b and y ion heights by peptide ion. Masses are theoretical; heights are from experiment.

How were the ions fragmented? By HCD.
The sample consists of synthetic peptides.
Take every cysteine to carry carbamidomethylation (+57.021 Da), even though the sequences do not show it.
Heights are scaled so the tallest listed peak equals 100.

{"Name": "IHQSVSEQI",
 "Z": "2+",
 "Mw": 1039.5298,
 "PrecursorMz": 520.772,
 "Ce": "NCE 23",
 "moz": [132.102, 251.150, 260.160, 379.209, 391.196, 455.225, 476.235, 565.309, 652.341, 781.384, 909.442],
 "relInt": [52, 15, 36, 10, 38, 79, 14, 61, 40, 72, 100],
 "assignment": ["y1", "b2", "y2", "b3", "b7²⁺", "b8²⁺", "y4", "b5", "b6", "b7", "b8"]}

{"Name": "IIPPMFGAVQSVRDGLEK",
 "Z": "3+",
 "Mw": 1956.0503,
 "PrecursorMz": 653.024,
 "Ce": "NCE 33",
 "moz": [147.113, 227.175, 276.155, 446.261, 516.278, 561.288, 565.812, 629.841, 703.375, 717.389, 756.406, 756.411, 768.896, 817.422, 865.948, 903.489, 1031.548, 1130.616, 1201.654, 1258.675, 1405.743, 1536.784],
 "relInt": [15, 12, 3, 6, 2, 2, 2, 13, 36, 2, 2, 2, 22, 64, 100, 6, 10, 7, 2, 6, 4, 1],
 "assignment": ["y1", "b2", "y2", "y4", "y9²⁺", "y5", "y10²⁺", "y12²⁺", "y13²⁺", "y6", "b14²⁺", "b7", "y14²⁺", "y15²⁺", "y16²⁺", "y8", "y9", "y10", "y11", "y12", "y13", "y14"]}

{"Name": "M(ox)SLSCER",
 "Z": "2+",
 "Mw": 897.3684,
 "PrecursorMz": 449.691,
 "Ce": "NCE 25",
 "moz": [175.119, 235.075, 348.159, 464.192, 551.224, 664.308, 751.340],
 "relInt": [29, 23, 30, 26, 100, 67, 31],
 "assignment": ["y1", "b2", "b3", "y3", "y4", "y5", "y6"]}

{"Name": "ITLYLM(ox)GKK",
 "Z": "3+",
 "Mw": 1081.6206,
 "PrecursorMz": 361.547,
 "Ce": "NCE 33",
 "moz": [147.113, 215.139, 240.136, 275.208, 296.678, 332.229, 378.210, 434.752, 479.265, 491.286, 592.349, 755.412, 868.496],
 "relInt": [59, 92, 4, 22, 6, 65, 25, 10, 66, 3, 91, 100, 34],
 "assignment": ["y1", "b2", "y4²⁺", "y2", "y5²⁺", "y3", "y6²⁺", "y7²⁺", "y4", "b4", "y5", "y6", "y7"]}

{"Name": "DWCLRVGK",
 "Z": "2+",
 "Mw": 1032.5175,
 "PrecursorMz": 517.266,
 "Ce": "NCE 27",
 "moz": [147.113, 204.134, 302.114, 303.203, 366.168, 366.713, 444.213, 459.304, 459.753, 462.144, 572.388, 575.228, 731.329, 732.419, 830.398],
 "relInt": [17, 12, 35, 10, 1, 18, 1, 19, 81, 14, 40, 1, 10, 100, 8],
 "assignment": ["y1", "y2", "b2", "y3", "b5²⁺", "y6²⁺", "b7²⁺", "y4", "y7²⁺", "b3", "y5", "b4", "b5", "y6", "b6"]}

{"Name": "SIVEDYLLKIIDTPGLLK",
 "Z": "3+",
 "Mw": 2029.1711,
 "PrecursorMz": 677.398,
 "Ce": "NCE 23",
 "moz": [147.113, 187.144, 201.123, 260.197, 300.192, 428.761, 429.234, 430.302, 485.303, 527.355, 531.297, 544.261, 549.350, 587.840, 605.892, 628.403, 644.382, 662.434, 743.430, 743.966, 752.419, 801.479, 820.409, 856.514, 866.001, 915.535, 933.493, 969.598, 1061.588, 1097.693, 1174.672, 1210.777],
 "relInt": [2, 2, 59, 2, 11, 1, 1, 1, 1, 5, 3, 1, 3, 1, 2, 12, 1, 3, 16, 5, 1, 13, 2, 10, 33, 100, 3, 7, 2, 2, 3, 1],
 "assignment": ["y1", "y3²⁺", "b2", "y2", "b3", "y8²⁺", "b4", "y4", "y9²⁺", "y5", "b9²⁺", "b5", "y10²⁺", "b10²⁺", "y11²⁺", "y6", "b11²⁺", "y12²⁺", "y7", "y13²⁺", "b13²⁺", "y14²⁺", "b7", "y8", "y15²⁺", "y16²⁺", "b8", "y9", "b9", "y10", "b10", "y11"]}

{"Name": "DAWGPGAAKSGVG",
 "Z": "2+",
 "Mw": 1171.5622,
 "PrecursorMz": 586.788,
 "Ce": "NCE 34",
 "moz": [175.108, 187.071, 232.129, 319.161, 372.206, 373.151, 400.717, 430.172, 447.256, 493.756, 499.738, 518.293, 527.225, 589.330, 646.352, 655.283, 743.405, 800.426, 941.448, 986.505, 998.469],
 "relInt": [8, 15, 1, 3, 100, 21, 7, 51, 33, 3, 1, 31, 2, 15, 31, 3, 88, 86, 2, 3, 8],
 "assignment": ["y2", "b2", "y3", "y4", "y9²⁺", "b3", "y10²⁺", "b4", "y5", "y11²⁺", "b11²⁺", "y6", "b5", "y7", "y8", "b7", "y9", "y10", "b10", "y11", "b11"]}

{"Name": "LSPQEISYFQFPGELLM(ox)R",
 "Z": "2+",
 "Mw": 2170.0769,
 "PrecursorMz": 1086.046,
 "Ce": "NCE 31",
 "moz": [175.119, 201.123, 322.154, 426.235, 435.238, 548.323, 555.277, 668.361, 677.365, 734.387, 755.393, 831.439, 918.457, 978.508, 985.988, 1106.566, 1193.584, 1253.635, 1340.652, 1416.698, 1503.730, 1616.814, 1745.857],
 "relInt": [15, 5, 7, 5, 8, 13, 46, 14, 2, 8, 2, 100, 2, 42, 17, 28, 2, 29, 2, 18, 36, 9, 2],
 "assignment": ["y1", "b2", "y2", "b4", "y3", "y4", "b5", "b6", "y5", "y6", "b7", "y7", "b8", "y8", "y16²⁺", "y9", "b10", "y10", "b11", "y11", "y12", "y13", "y14"]}

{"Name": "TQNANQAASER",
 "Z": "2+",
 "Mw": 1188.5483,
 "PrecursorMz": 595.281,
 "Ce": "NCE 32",
 "moz": [175.119, 230.114, 391.194, 462.231, 533.268, 661.326, 775.369, 846.406, 960.449],
 "relInt": [20, 100, 28, 29, 54, 35, 68, 41, 15],
 "assignment": ["y1", "b2", "y3", "y4", "y5", "y6", "y7", "y8", "y9"]}

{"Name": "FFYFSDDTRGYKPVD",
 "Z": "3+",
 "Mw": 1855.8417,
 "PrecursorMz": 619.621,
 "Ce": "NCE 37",
 "moz": [134.045, 233.113, 295.144, 330.166, 458.261, 468.251, 626.794, 678.346, 700.328, 781.860, 935.495, 1050.521, 1252.580, 1399.649],
 "relInt": [39, 21, 49, 100, 10, 21, 19, 8, 22, 12, 28, 12, 37, 12],
 "assignment": ["y1", "y2", "b2", "y3", "y4", "y8²⁺", "y11²⁺", "y6", "y12²⁺", "y13²⁺", "y8", "y9", "y11", "y12"]}

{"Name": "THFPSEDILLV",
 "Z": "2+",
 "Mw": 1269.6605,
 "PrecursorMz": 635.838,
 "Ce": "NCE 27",
 "moz": [118.086, 231.170, 239.114, 386.182, 407.672, 464.214, 520.756, 699.310, 814.337, 927.421, 1040.505, 1153.589],
 "relInt": [6, 38, 5, 13, 10, 15, 13, 4, 40, 100, 98, 8],
 "assignment": ["y1", "y2", "b2", "b3", "b7²⁺", "b8²⁺", "b9²⁺", "b6", "b7", "b8", "b9", "b10"]}

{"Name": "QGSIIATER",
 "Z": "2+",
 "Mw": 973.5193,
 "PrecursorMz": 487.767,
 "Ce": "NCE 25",
 "moz": [175.119, 186.087, 273.119, 295.169, 304.162, 351.711, 386.203, 405.209, 476.246, 499.287, 589.330, 702.414, 789.446, 846.468],
 "relInt": [5, 9, 5, 4, 4, 2, 4, 20, 100, 2, 64, 12, 16, 11],
 "assignment": ["y1", "b2", "b3", "y5²⁺", "y2", "y6²⁺", "b4", "y3", "y4", "b5", "y5", "y6", "y7", "y8"]}